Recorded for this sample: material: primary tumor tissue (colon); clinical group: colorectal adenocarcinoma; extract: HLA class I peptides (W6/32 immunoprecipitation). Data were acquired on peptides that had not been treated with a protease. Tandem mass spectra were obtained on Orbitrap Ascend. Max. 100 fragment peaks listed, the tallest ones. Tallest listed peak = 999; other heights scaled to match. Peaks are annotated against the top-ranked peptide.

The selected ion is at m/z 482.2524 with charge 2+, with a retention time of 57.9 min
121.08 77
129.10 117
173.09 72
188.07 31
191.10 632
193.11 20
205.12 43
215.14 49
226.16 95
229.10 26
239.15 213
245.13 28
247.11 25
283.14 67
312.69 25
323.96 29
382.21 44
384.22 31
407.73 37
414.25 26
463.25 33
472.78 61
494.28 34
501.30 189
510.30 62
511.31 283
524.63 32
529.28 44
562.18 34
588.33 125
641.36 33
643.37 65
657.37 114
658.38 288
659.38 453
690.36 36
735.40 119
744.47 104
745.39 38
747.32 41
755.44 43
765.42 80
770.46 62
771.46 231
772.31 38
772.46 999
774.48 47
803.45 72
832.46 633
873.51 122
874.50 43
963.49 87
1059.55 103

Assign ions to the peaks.
205.12 is y2+; 501.30 is y5+; 588.33 is y6+; 735.40 is y7+; 832.46 is y8+; 229.10 is b2+; 407.73 is y8-H2O++; 963.49 is parent+

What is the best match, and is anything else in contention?
* MPFSPKASV | 99%

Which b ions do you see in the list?
b2.

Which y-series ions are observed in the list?
y2, y5, y6, y7 and y8.

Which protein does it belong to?
TP53-binding protein 1 (TP53BP1, Q12888), residues 262 to 270.